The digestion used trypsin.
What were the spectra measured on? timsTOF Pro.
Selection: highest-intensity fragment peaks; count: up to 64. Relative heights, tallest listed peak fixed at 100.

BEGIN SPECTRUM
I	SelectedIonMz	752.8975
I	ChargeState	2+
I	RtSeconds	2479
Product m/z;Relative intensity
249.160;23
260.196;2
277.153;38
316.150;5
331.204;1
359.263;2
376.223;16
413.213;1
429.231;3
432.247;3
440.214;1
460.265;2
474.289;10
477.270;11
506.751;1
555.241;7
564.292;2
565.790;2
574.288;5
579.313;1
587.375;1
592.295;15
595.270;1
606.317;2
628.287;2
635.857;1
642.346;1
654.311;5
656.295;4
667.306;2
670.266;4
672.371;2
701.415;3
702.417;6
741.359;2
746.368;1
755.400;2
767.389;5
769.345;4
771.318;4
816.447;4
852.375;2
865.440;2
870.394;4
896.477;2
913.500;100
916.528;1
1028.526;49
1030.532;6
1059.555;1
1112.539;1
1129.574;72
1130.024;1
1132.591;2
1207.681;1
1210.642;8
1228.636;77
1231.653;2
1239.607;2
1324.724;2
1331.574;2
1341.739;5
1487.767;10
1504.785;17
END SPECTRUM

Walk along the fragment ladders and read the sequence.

A neutral mass of 1503.780 Da follows from the precursor at m/z 752.8975 with charge 2+.

y ladder (C-terminus first), start = water + proton (19.018):
y2 260.196: +241.178 = perhaps K + L/I (order unknown)
y3 359.263: +99.067 = V
y4 474.289: +115.026 = D
y5 587.375: +113.086 = L/I
y6 701.415: +114.040 = N
y7 816.447: +115.032 = D
y8 913.500: +97.053 = P
y9 1028.526: +115.026 = D
y10 1129.574: +101.048 = T
y11 1228.636: +99.062 = V
y12 1341.739: +113.103 = L/I
From: last y ion; to: whole peptide (MH+); difference: 163.05 = Y

b series from the N-terminal end, starting value H+ (1.007):
b2 277.153: +276.146 = perhaps L/I + Y (order unknown)
b3 376.223: +99.070 = V
b4 477.270: +101.047 = T
b5 592.295: +115.025 = D

Combined: YLVTDPDNLDV[gap 241.178]. These steps give only the mass of each gap. Each L may be isoleucine.

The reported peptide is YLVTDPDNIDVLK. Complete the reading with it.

The gap of 241.178 is LK, calculated 241.179.
Peptide mass: 1503.782 Da (calculated).

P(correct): 0.99
Peak assignments: a2 (249.16) | y2 (260.20) | b2 (277.15) | int VTD (316.15) | y3 (359.26) | b3 (376.22) | int LVTD (429.23) | int PDNI (440.21) | y4 (474.29) | b4 (477.27) | int PDNID (555.24) | b5-H2O (574.29) | y5 (587.38) | b5 (592.30) | y11-NH3(2+) (606.32) | int PDNIDV (654.31) | y6 (701.42) | y7 (816.45) | y8-NH3 (896.48) | y8 (913.50) | y9 (1028.53) | y10-NH3 (1112.54) | y10 (1129.57) | y11-H2O (1210.64) | y11 (1228.64) | y12 (1341.74) | precursor (1504.79)